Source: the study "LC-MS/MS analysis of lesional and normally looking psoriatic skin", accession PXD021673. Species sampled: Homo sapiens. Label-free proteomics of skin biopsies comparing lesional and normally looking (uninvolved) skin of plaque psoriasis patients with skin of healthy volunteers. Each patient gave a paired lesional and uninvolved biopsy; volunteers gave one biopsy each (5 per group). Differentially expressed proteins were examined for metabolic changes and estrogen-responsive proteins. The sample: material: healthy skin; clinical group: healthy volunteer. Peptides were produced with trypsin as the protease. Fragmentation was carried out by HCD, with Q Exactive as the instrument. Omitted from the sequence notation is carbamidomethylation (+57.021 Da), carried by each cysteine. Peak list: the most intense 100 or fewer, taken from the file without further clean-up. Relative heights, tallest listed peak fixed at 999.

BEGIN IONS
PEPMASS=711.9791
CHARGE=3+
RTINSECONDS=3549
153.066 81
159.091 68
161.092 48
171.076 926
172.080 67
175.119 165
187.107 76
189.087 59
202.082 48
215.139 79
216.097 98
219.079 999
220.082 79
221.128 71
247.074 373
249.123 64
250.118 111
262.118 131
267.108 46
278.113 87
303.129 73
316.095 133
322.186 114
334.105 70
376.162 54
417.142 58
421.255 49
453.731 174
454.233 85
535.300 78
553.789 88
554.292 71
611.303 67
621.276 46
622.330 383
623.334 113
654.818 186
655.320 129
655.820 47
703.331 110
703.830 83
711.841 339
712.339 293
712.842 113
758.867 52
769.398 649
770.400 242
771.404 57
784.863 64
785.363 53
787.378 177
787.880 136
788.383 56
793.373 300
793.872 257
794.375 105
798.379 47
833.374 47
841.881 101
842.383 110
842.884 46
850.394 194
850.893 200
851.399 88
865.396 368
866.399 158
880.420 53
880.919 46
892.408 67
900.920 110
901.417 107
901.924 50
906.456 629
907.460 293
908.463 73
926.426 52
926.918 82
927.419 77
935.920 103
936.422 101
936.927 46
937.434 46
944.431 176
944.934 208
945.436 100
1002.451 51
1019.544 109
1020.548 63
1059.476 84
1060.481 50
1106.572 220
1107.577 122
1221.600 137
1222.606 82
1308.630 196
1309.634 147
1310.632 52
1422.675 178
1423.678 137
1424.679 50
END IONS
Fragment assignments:
ST-CO internal 161.09
ST-H2O internal 171.08
ST-H2O internal M+1 172.08
y1 175.12
ST internal 189.09
NS internal 202.08
TN internal 216.10
a2 219.08
a2 M+1 220.08
b2 247.07
NY-CO internal 250.12
NY internal 278.11
STN internal 303.13
b3-H2O 316.10
y2 322.19
b3 334.11
b4-H2O 417.14
y3 421.26
y7++ 453.73
y7++ M+1 454.23
y4 535.30
y9++ 553.79
y9++ M+1 554.29
y10++ 611.30
y5 622.33
y5 M+1 623.33
y11++ 654.82
y11++ M+1 655.32
y11++ M+2 655.82
y12-NH3++ 703.33
y12-NH3++ M+1 703.83
y6 769.40
y6 M+1 770.40
y6 M+2 771.40
y13-NH3++ 784.86
y13-NH3++ M+1 785.36
y13++ 793.37
y13++ M+1 793.87
y13++ M+2 794.38
y14-NH3++ 841.88
y14-NH3++ M+1 842.38
y14-NH3++ M+2 842.88
y14++ 850.39
y14++ M+1 850.89
y14++ M+2 851.40
y15-NH3++ 892.41
y15++ 900.92
y15++ M+1 901.42
y15++ M+2 901.92
y7 906.46
y7 M+1 907.46
y7 M+2 908.46
y16-NH3++ 935.92
y16-NH3++ M+1 936.42
y16-NH3++ M+2 936.93
y16-NH3++ M+3 937.43
y16++ 944.43
y16++ M+1 944.93
y16++ M+2 945.44
y8 1019.54
y8 M+1 1020.55
y9 1106.57
y9 M+1 1107.58
y10 1221.60
y10 M+1 1222.61
y11 1308.63
y11 M+1 1309.63
y11 M+2 1310.63
y12 1422.68
y12 M+1 1423.68
y12 M+2 1424.68
Assignment: DMSTNYNSDSLHFSNVFR
Probability: 99%
Could also be: -
PTMs: none
Molecular formula: C91H132N26O32S
Precursor mass error: -3.1 ppm
Intensity explained: 79%
Taxon: Homo sapiens
Observed mass: 2132.915 Da
Peptide ends: one end was not made by the enzyme
Stretches of unproven order: D1-M2